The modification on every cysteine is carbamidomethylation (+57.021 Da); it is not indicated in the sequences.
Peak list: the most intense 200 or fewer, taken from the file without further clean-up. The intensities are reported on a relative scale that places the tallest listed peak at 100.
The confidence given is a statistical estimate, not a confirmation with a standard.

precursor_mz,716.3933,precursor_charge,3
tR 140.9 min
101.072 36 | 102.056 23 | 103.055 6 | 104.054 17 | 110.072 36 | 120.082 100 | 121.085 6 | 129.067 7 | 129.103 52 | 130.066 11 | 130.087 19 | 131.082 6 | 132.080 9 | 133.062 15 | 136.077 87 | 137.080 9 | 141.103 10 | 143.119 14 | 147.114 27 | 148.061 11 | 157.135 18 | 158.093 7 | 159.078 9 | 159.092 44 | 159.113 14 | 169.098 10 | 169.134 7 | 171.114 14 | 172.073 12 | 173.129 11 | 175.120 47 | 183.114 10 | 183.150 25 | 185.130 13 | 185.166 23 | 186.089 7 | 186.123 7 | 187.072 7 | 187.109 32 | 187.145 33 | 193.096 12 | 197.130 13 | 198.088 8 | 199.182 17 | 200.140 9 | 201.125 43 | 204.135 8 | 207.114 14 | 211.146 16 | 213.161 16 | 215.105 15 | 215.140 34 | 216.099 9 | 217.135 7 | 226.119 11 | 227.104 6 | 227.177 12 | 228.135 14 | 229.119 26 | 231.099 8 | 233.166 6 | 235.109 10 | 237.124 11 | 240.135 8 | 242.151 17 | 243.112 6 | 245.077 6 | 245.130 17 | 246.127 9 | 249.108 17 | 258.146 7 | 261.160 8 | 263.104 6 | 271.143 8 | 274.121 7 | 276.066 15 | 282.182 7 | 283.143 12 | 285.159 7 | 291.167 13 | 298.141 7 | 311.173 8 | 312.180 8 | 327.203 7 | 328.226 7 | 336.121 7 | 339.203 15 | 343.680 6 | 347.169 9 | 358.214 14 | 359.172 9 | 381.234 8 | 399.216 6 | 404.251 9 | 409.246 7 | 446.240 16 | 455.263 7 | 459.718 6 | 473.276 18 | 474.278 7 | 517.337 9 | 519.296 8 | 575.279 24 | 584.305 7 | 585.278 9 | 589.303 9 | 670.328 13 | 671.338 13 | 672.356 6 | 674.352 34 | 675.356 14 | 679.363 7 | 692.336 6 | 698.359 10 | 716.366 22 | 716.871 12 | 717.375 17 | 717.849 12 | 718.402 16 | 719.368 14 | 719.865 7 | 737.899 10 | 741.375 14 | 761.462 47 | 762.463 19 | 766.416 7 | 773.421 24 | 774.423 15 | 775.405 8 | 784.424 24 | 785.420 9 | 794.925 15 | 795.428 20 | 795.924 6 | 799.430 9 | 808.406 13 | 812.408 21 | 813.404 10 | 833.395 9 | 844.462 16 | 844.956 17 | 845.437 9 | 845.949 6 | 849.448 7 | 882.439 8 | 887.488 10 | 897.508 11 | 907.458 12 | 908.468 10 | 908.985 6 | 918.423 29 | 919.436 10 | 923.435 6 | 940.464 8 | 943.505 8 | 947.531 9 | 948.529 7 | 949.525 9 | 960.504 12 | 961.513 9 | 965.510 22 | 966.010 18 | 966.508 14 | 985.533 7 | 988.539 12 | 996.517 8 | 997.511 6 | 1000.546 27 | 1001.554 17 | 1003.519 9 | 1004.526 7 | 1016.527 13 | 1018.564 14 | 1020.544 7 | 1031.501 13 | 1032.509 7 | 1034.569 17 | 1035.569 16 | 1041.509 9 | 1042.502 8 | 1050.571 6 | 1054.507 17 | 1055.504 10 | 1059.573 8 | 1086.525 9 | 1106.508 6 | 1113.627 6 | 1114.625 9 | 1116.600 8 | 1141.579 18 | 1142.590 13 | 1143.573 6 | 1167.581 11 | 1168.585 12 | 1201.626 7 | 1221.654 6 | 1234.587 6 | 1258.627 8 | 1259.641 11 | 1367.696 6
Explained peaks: y1+ +K = 147.114 | y2+ +G = 204.135 | y3+ +S = 291.167 | y4+ +L = 404.251 | y5+ +L = 517.337 | y7+ +PF = 761.462 | y7++ = 381.234 | y8+ +W = 947.531 | y9+ +S = 1034.569 | y18++ = 1000.546 | b2+ +FD = 263.104 | b5+ +KPT = 589.303 | b6++ +P = 343.680 | b7+ +I = 799.430 | y1-H2O+ = 129.103 | y1-NH3+ = 130.087 | y2-H2O+ = 186.123 | y2-NH3+ = 187.109 | y10-NH3+ = 1116.600 | b9-H2O+ = 996.517 | a2+ = 235.109 | immonium Q = 101.072 | immonium F = 120.082 | immonium W = 159.092 | immonium F 13C = 121.085 | y7+ 13C = 762.463 | y8+ 13C = 948.529 | y9+ 13C = 1035.569
Plausible peptides: {"FDKPTPIQSVSWPFLLSGK": "90%"}
PTMs: none
Elemental formula: C103H155N23O27
Precursor mass error: +5.5 ppm
Matched intensity: 21%
Backbone bonds with an ion: 13 of 18
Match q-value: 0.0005
From protein: ATP-dependent RNA helicase DBP3 (DBP3, Q5APT8)
Residues the ladder does not order: K3-T5, Q8-V10, P13-F14

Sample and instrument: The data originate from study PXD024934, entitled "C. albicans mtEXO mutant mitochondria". Organism(s): Candida albicans. Recorded for this sample: material: isolated mitochondria; extract: FASP trypsin digest. Protease for the digest: trypsin. Instrument: LTQ Orbitrap Elite, HCD.